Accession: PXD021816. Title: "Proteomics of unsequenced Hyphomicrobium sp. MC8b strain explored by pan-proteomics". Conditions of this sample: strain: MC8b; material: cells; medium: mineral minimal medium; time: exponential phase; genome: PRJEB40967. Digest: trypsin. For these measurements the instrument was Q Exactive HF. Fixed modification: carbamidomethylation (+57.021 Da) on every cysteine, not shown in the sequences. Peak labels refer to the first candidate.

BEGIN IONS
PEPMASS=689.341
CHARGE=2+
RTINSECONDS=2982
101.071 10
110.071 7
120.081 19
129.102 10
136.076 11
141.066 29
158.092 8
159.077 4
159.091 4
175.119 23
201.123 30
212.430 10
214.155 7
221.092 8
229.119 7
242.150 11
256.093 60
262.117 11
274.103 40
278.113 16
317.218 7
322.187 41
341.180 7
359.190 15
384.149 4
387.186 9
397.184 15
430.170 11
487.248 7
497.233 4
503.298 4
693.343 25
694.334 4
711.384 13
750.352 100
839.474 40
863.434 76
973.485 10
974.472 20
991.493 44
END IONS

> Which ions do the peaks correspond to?
y1 +R 175.12
y2 +F 322.19
y7 750.35
y8 +L 863.43
y9 +Q 991.49
b2 +GT 159.08
b3 +D 274.10
b4 +I 387.19
y1-NH3 158.09
y9-H2O 973.49
y9-NH3 974.47
y9-H2O²⁺ 487.25
b2-H2O 141.07
b3-H2O 256.09
b5-H2O 497.23
a4 359.19
int. DI-CO 201.12
int. IQ-CO 214.16
int. DI 229.12
int. IQ 242.15
imm. Q 101.07
imm. F 120.08

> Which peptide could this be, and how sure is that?
GTDIQLGGNAEFR
Conf.: confident, 99%

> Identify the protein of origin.
Protein translocase subunit SecA (secA, A0A1I7NS47, Hyphomicrobium facile), residues 546 to 558 (other genes whose proteins hold it: 1).